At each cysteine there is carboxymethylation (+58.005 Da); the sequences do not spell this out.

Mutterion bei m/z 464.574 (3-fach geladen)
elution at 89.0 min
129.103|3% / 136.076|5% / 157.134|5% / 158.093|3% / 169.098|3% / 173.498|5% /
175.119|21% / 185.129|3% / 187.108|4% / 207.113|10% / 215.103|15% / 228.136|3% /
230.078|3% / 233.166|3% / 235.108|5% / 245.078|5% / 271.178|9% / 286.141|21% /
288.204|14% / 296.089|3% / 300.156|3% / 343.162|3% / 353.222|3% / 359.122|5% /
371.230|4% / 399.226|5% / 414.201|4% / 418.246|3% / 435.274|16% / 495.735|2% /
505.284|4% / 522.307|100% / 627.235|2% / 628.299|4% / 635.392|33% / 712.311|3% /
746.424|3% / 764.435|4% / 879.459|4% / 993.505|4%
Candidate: VDALNDEISFLR
Match probability: 0.90
Formula: C61H98N16O21
Theoretical neutral mass: 1390.7092 Da
Bond coverage: 10 of 11
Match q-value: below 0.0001
Residues the ladder does not order: V1-D2
Interpreted peaks:
  157.13 internal AL-CO
  158.09 y1-NH3
  175.12 y1
  185.13 internal AL
  187.11 a2
  207.11 internal SF-CO
  215.10 b2
  228.14 internal LN
  230.08 internal ND
  235.11 internal SF
  245.08 internal DE
  271.18 y2-NH3
  286.14 b3
  288.20 y2
  300.16 internal DAL
  343.16 internal LND
  359.12 internal NDE
  371.23 a4
  399.23 b4
  414.20 internal DALN
  418.25 y3-NH3
  435.27 y3
  505.28 y4-NH3
  522.31 y4
  628.30 b6
  635.39 y5
  746.42 y6-H2O
  764.44 y6
  879.46 y7
  993.51 y8

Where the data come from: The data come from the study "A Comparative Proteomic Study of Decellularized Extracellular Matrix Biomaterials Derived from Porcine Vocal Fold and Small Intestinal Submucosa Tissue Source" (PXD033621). Sample from Sus scrofa. Recorded for this sample: material: vocal fold; treatment: decellularized. Protease for the digest: trypsin. Source instrument: Orbitrap Fusion.